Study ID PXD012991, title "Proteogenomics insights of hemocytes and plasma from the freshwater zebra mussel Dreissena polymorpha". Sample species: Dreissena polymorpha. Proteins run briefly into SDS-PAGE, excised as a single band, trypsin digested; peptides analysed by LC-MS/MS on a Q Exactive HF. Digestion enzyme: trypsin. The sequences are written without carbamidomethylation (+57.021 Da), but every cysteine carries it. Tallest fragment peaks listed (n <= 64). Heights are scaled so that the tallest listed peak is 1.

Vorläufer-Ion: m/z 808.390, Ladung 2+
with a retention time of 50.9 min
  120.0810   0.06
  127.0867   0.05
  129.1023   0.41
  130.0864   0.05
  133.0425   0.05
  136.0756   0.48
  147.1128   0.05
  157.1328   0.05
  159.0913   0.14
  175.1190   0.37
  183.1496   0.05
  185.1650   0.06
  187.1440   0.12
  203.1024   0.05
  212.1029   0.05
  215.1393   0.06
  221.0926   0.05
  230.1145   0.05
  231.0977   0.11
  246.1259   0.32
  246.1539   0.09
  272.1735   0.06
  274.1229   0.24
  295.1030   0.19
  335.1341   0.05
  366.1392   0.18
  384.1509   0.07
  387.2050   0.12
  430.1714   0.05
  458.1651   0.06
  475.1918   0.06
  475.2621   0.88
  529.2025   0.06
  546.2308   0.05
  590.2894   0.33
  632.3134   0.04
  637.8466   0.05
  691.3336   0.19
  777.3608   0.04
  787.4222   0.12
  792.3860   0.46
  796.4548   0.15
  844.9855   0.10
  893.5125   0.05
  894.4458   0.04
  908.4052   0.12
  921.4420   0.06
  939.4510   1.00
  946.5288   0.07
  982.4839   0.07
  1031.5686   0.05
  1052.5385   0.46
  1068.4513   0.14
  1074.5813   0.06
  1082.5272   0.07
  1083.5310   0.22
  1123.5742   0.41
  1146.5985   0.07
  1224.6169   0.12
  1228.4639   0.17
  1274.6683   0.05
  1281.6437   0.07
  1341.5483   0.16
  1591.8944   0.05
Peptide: YGNGTAIFTTN[+0.9840]GATAR (firm, 99%)
Chemical formula: C69H106N20O25 | Cleavages seen: 12 of 15 | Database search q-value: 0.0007 | Precursor neutral mass: 1614.765 Da
Peaks accounted for: 120.0810 -> F immonium, 136.0756 -> Y immonium, 175.1190 -> y1, 203.1024 -> int TT, 212.1029 -> int GTA-H2O, 221.0926 -> b2, 230.1145 -> int GTA, 246.1539 -> y2, 335.1341 -> b3, 475.1918 -> b5-H2O, 475.2621 -> y5, 546.2308 -> b6-H2O, 590.2894 -> y6, 632.3134 -> y13-H2O++, 691.3336 -> y7, 792.3860 -> y8, 908.4052 -> b9-NH3, 921.4420 -> y9-H2O, 939.4510 -> y9, 1052.5385 -> y10, 1123.5742 -> y11, 1224.6169 -> y12, 1281.6437 -> y13